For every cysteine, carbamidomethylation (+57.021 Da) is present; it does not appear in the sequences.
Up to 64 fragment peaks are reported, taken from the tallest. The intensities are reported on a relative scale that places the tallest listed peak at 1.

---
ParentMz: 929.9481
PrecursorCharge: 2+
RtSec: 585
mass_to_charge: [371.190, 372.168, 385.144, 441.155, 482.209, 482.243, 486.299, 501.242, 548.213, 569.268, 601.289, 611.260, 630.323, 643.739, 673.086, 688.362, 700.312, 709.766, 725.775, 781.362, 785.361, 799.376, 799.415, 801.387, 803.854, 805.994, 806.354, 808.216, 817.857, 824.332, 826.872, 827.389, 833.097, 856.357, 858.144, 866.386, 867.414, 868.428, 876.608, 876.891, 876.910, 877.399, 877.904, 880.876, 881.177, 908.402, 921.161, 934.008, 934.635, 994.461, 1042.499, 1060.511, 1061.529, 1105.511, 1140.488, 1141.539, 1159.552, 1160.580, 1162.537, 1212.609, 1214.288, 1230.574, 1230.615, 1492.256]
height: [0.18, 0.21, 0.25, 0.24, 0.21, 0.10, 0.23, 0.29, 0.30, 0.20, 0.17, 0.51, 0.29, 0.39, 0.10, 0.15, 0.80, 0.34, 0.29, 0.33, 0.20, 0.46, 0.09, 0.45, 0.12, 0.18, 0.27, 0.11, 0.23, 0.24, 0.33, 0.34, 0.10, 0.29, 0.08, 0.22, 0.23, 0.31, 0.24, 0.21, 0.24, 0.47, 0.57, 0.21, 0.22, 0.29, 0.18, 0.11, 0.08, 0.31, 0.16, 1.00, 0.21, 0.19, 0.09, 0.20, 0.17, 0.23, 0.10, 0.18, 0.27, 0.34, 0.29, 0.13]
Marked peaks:
| m/z | ion |
|---|---|
| 371.190 | b3 |
| 611.260 | b5-H2O |
| 700.312 | b6 |
| 781.362 | b7-H2O |
| 799.376 | b7 |
| 801.387 | y14++ |
| 1042.499 | y9-H2O |
| 1060.511 | y9 |
| 1140.488 | b10 |
| 1212.609 | y11-H2O |
| 1230.615 | y11 |
Interpretation: EQLEEAVEPDITQETK [highly likely, 90%]
Error: -1.5 ppm
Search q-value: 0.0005
Protein: Cancer-associated gene 1 protein homolog (Cage1, Q5IR70)
Location: 579-594
Protein's organism: Mus musculus

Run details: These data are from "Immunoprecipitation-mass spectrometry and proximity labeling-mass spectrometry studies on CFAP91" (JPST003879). Sample organism: Mus musculus. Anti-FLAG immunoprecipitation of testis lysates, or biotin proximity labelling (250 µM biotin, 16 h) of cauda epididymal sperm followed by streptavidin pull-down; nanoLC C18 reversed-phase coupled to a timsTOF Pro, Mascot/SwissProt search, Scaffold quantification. Sample details: method: nanoLC-MS/MS, timsTOF Pro. The digesting enzyme was trypsin.